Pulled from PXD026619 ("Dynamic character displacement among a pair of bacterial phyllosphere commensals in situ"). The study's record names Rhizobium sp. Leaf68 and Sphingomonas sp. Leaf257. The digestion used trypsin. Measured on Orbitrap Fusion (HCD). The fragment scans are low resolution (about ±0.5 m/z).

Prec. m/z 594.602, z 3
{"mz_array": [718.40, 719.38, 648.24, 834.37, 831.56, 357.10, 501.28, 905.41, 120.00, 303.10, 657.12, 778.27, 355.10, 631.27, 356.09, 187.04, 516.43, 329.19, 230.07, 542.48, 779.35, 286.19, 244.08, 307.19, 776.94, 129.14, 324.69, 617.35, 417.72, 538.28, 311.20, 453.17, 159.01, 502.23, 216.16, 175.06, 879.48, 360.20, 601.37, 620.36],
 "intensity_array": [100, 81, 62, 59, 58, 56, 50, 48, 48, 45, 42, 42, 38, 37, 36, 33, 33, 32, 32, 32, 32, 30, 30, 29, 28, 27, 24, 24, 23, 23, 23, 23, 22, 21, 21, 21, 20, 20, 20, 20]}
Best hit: (carb)-DAASKDFVADAFGHC(cam)K (moderate, 80%); or something unlisted (very low, 20%)
Measured neutral mass: 1780.784 Da
Peak annotations:
  719.38 y6
  648.24 y5
  834.37 y7
  501.28 y4
  905.41 y8
  120.00 Imm-F
  778.27 b7
  631.27 b6
  230.07 b2
  307.19 y2
  776.94 y14^2+
  129.14 y1-H2O
  324.69 y5^2+
  417.72 y7^2+
  453.17 y8^2+
  159.01 b1
  502.23 y4 M+1
  360.20 a4 or y6^2+